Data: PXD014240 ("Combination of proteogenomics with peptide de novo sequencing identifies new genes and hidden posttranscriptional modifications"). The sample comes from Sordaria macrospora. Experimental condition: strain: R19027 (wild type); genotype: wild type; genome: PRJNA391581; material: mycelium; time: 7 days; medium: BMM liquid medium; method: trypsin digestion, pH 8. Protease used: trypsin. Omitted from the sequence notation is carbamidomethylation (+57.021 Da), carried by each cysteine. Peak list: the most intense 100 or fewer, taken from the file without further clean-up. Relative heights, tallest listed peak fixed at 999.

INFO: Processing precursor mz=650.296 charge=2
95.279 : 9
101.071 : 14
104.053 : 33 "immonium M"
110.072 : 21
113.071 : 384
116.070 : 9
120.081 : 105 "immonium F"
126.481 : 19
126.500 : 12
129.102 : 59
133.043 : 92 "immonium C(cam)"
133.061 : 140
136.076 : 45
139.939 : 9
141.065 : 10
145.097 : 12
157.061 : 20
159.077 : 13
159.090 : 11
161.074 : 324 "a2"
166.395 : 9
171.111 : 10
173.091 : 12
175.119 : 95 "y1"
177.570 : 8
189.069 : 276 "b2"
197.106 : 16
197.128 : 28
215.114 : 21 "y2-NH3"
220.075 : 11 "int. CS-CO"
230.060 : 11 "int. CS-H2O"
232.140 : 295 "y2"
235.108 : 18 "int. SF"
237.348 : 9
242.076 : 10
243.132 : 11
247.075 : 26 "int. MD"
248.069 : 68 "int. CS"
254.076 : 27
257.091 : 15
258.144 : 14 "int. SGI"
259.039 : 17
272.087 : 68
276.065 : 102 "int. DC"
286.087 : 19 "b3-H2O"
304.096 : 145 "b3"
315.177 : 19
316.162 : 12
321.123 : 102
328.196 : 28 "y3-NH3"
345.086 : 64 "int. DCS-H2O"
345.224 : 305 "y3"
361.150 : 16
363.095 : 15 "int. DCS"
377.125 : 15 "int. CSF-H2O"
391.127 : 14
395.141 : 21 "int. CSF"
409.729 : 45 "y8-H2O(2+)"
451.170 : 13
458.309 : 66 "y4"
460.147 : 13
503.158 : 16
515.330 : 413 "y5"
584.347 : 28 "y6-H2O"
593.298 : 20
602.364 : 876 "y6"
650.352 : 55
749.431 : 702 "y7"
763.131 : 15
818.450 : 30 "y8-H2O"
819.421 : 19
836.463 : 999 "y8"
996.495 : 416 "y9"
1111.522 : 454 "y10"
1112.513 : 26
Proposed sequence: GMDCSFSGILGR, 0.99
PTMs: only the fixed ones
Molecular formula: C53H86N16O18S2
Share of listed intensity explained: 82%
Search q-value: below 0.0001
Protein's organism: Sordaria macrospora
Neutral mass: 1298.577 Da
Residues the ladder does not order: G1-M2